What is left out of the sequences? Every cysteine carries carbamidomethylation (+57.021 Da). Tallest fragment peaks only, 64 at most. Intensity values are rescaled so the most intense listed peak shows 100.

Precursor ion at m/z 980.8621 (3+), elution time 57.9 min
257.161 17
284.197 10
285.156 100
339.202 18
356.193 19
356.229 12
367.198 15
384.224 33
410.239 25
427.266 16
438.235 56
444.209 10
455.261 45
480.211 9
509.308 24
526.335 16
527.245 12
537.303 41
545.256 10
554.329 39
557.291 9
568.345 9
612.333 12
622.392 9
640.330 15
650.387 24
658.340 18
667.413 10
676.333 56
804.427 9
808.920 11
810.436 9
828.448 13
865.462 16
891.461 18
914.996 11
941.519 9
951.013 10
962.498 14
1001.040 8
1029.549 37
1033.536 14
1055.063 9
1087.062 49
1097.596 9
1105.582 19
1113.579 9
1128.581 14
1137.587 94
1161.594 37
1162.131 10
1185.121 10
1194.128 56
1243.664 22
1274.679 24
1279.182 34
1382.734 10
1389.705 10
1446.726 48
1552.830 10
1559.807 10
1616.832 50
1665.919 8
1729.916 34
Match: GNLVAVITN[+0.9840]GTAVLGLGDIGAAASKPVM[+15.9949]EGK (confident)
Mods: deamidation on N9 and oxidation on M28; Molecular formula: C127H218N34O43S; Calculated mass: 2939.5638 Da; Precursor error: +0.2 ppm; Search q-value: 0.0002; Measured neutral mass: 2939.564 Da; Residues whose order the peaks leave open: G1-L3, T11-A12, G20-A21, P26-V27, M28-K31
Annotated peaks: {"a3": 257.161, "internal LVA": 284.197, "b3": 285.156, "a4": 356.229, "b4-NH3": 367.198, "b4": 384.224, "a5": 427.266, "b5-NH3": 438.235, "b5": 455.261, "y4": 480.211, "a6": 526.335, "b6-NH3": 537.303, "b6": 554.329, "y6-CH4SO": 612.333, "b7-NH3": 650.387, "b7": 667.413, "y6": 676.333, "y7": 804.427, "y17++": 808.920, "y18++": 865.462, "y8": 891.461, "y19++": 914.996, "y9": 962.498, "y21++": 1001.040, "y22++": 1029.549, "y10": 1033.536, "y23-CH4SO++": 1055.063, "y23++": 1087.062, "y12-CH4SO": 1097.596, "y24-CH4SO++": 1105.582, "y24-H2O++": 1128.581, "y24++": 1137.587, "y12": 1161.594, "y25-CH4SO++": 1162.131, "y25-H2O++": 1185.121, "y25++": 1194.128, "y26++": 1243.664, "y13": 1274.679, "y27++": 1279.182, "y15-CH4SO": 1382.734, "y14": 1389.705, "y15": 1446.726, "y17-CH4SO": 1552.830, "y16": 1559.807, "y17": 1616.832, "y18-CH4SO": 1665.919, "y18": 1729.916}

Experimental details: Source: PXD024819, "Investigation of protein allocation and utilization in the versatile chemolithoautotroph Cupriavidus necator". Sample from Cupriavidus necator H16. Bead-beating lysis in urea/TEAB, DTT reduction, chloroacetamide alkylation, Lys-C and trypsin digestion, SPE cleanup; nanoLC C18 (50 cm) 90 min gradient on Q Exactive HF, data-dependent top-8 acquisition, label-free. Experimental condition: strain: H16 (DSM 428); genome: GCA_000009285.2; material: whole cells; setting: chemostat steady state; medium: minimal medium, ammonium limitation (fructose carbon source); dilution rate: 0.20 per hour. Enzyme: trypsin. Acquired on Q Exactive HF with HCD.